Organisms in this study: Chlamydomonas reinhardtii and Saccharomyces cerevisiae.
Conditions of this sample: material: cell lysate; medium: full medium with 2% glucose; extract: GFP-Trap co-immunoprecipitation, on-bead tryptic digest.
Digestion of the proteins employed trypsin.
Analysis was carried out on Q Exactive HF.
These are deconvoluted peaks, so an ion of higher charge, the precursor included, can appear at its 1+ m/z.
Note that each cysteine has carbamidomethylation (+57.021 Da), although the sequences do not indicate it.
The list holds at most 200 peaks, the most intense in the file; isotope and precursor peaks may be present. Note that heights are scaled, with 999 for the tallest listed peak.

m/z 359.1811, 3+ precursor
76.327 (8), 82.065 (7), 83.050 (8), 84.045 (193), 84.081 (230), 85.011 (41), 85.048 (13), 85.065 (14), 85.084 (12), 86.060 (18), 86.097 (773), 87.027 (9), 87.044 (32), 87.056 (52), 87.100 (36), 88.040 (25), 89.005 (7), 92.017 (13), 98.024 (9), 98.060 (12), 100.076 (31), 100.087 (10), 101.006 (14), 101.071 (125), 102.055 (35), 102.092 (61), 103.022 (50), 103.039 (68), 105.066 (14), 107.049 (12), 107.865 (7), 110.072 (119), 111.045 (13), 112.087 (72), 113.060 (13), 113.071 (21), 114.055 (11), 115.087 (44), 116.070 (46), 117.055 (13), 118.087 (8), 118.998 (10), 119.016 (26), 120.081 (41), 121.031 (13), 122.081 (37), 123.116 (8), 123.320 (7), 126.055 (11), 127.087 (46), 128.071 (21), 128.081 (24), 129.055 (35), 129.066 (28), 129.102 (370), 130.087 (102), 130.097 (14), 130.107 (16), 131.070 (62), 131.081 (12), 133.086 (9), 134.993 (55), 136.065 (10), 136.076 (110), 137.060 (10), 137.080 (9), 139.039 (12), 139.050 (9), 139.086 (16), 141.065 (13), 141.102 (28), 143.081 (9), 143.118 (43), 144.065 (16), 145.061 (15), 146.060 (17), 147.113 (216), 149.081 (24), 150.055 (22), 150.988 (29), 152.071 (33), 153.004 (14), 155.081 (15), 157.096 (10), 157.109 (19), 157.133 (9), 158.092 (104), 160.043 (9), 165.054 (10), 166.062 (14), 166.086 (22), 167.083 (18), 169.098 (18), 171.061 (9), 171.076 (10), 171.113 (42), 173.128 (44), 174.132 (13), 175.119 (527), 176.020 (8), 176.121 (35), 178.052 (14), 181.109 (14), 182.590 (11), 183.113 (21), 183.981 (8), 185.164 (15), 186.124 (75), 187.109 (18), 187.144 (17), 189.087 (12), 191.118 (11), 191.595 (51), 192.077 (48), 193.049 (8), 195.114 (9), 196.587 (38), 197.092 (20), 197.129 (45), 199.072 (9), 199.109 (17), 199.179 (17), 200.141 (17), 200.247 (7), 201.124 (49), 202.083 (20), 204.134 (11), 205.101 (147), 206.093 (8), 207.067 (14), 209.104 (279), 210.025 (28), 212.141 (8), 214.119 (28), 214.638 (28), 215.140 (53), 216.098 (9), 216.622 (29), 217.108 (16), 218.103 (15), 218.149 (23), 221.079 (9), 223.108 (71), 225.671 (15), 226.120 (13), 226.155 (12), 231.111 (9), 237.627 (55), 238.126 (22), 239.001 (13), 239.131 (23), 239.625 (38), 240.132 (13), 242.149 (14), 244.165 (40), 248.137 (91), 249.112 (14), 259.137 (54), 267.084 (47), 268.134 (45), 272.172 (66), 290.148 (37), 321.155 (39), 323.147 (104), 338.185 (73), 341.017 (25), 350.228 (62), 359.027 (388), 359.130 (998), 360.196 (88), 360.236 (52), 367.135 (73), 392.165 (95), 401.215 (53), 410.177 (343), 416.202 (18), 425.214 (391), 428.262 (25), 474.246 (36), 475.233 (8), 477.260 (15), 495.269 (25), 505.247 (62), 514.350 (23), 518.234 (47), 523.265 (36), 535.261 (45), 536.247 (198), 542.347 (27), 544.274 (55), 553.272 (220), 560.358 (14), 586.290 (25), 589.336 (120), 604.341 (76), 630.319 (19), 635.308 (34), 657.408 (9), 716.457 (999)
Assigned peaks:
175.119 → y1 +R
338.185 → y2 +Y
425.214 → y3 +S
553.272 → y4 +Q
209.104 → b2 +AH
323.147 → b3 +N
410.177 → b4 +S
523.265 → b5 +L
157.109 → y1-H2O
158.092 → y1-NH3
321.155 → y2-NH3
535.261 → y4-H2O
536.247 → y4-NH3
268.134 → y4-H2O++
392.165 → b4-H2O
196.587 → b4-H2O++
505.247 → b5-H2O
181.109 → a2
495.269 → a5
84.045 → immonium Q-NH3
86.097 → immonium L/I
87.056 → immonium N
101.071 → immonium Q
110.072 → immonium H
112.087 → immonium R-NH3
136.076 → immonium Y
85.048 → immonium Q-NH3 isotope
137.080 → immonium Y isotope
176.121 → y1 isotope
What it could be:
1. AHNSLQSYR (firm)
Calculated mass: 1074.5207 Da
Explained intensity: 35%
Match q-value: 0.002
Organism: Saccharomyces cerevisiae
Neutral mass: 1074.521 Da